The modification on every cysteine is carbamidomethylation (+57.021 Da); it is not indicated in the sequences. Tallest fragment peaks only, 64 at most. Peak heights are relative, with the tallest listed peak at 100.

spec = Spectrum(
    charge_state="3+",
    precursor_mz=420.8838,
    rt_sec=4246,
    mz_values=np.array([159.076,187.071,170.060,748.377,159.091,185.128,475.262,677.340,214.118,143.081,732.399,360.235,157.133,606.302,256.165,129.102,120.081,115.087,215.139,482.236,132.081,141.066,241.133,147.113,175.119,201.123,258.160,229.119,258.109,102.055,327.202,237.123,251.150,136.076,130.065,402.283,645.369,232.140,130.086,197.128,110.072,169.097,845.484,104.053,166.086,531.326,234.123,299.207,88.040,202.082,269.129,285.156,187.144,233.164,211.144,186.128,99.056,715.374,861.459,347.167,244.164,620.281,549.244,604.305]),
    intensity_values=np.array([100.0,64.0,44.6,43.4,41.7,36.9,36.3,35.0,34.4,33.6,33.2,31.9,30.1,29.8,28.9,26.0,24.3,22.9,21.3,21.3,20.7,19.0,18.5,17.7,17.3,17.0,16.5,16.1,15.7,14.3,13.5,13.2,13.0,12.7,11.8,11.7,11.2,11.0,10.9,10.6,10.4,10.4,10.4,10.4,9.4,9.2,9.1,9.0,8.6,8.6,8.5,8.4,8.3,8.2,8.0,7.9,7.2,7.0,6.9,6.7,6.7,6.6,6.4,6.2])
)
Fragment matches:
147.113 → y1 +K
360.235 → y3 +GR
475.262 → y4 +N[+0.9840]
606.302 → y5 +M
677.340 → y6 +A
748.377 → y7 +A
861.459 → y8 +L
187.071 → b2 +DA
258.109 → b3 +A
129.102 → y1-H2O
130.086 → y1-NH3
88.040 → a1
159.076 → a2
214.118 → internal AAA
256.165 → internal AAL
285.156 → internal AAAA
327.202 → internal AAAL
104.053 → imm. M
Hits: {"DAAAALAAMN[+0.9840]GRK": "very high, 99%"}
Mods: deamidation on N10
Theoretical neutral mass: 1259.6292 Da
Mass error: +0.3 ppm
Precursor neutral mass: 1259.630 Da
Stretches of unproven order: D1-A2, G11-R12

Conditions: The analysed material came from Homo sapiens. Conditions of this sample: material: cell line; strain: JHOS2. The sample was digested using trypsin. The fragments were produced by HCD.